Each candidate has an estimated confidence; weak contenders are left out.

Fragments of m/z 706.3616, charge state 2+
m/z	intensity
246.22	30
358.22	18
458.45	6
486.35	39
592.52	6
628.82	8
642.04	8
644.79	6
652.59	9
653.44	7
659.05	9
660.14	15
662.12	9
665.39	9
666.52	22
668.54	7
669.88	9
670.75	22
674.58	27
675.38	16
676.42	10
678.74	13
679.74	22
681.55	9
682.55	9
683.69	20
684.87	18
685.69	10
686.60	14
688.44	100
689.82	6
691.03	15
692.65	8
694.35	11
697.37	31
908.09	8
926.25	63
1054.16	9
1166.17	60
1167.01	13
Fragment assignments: 246.22 (y2 +AR), 926.25 (y9), 358.22 (b1 +[TMT6plex]-Q), 486.35 (b2 +Q), 458.45 (a2), 652.59 (a4), 697.37 (parent-H2O(2+))
Possible identities:
- [TMT6plex]-QQPPGNEADAR	fairly confident
Molecular formula: C55[13C]4H95N18[15N]O21 | Precursor mass error: +2.3 ppm | Intensity explained: 27% | Cleavages seen: 3 of 10 | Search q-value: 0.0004 | Observed mass: 1410.709 Da | Residues the ladder does not order: P3-D9, A10-R11

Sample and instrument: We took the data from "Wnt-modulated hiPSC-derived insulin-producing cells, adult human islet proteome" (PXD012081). Sample origin: Homo sapiens. The sample: run type: fraction series; material: hiPSC-derived pancreatic endocrine cells and adult pancreatic islets (mixed in TMT pool); extract: basic pH reversed-phase peptide fraction. The digestion used trypsin. The spectra come from Orbitrap Fusion, and fragmentation was by CID. Expect fragment mass errors of up to 0.5 m/z.